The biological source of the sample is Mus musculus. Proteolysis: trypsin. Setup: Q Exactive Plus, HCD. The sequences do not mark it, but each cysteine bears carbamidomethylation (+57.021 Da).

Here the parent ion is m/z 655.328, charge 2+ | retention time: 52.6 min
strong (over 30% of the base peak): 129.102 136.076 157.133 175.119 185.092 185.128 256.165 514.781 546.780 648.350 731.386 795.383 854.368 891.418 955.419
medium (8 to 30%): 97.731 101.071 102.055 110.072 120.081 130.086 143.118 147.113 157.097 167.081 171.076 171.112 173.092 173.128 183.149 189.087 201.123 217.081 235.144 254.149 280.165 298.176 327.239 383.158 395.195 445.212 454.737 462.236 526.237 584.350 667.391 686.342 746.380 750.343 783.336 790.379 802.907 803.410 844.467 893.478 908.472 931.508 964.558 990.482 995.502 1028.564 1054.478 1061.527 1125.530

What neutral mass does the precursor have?
1308.641 Da, found by subtracting 1.00728 from the m/z and multiplying the difference by 2.

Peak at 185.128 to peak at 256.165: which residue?
Between the peaks lies a gap of 71.037, matching alanine (A), for which the residue mass is 71.037.

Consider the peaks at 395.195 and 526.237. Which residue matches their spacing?
The gap comes to 131.042. The residue that fits is methionine (M), residue mass 131.040.

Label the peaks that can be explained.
[(147.113, "y1 +K"), (395.195, "y3 +M[Oxidation]T"), (526.237, "y4 +M"), (783.336, "y6 +QE"), (854.368, "y7 +A"), (955.419, "y8 +T"), (1054.478, "y9 +V"), (1125.530, "y10 +A"), (185.128, "b2 +AI"), (256.165, "b3 +A"), (129.102, "y1-H2O"), (130.086, "y1-NH3"), (462.236, "y4-CH4SO"), (790.379, "y7-CH4SO"), (891.418, "y8-CH4SO"), (1061.527, "y10-CH4SO"), (157.133, "a2"), (101.071, "immonium Q"), (102.055, "immonium E")]

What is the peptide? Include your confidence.
1) AIAVTAQEMM[Oxidation]TK | probable, 90%
2) AIAVTAQEM[Oxidation]MTK | unlikely, 5%
Same sequence; the site is what is uncertain.

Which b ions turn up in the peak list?
b2 and b3.

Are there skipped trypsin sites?
No missed cleavages.